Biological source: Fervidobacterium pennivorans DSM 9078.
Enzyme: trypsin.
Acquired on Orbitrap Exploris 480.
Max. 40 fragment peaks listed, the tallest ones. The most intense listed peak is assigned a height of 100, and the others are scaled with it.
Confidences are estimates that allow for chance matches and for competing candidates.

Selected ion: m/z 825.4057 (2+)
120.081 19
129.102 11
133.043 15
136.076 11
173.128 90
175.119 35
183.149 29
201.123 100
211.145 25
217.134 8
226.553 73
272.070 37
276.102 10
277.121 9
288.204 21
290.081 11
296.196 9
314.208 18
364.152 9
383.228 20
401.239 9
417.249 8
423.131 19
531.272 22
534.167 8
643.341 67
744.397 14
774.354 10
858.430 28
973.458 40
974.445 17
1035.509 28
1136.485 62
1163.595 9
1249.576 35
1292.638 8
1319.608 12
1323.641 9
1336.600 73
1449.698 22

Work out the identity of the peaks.
y1 at 175.119, y2 at 288.204, y3 at 417.249, y5 at 643.341, y6 at 744.397, y7 at 858.430, y8 at 973.458, y9 at 1136.485, y10 at 1249.576, y11 at 1336.600, y12 at 1449.698, b2 at 201.123, b3 at 314.208, b4 at 401.239, b3-H2O at 296.196, b4-H2O at 383.228, a2 at 173.128, int(LM[+31.9898]) at 277.121, int(SLM[+31.9898]) at 364.152

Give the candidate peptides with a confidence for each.
SILSLM[+31.9898]DNTPEEIR (fairly high)

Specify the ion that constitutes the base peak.
m/z 201.123 is identified as b2, representing the first 2 residues (SI), charge 1+.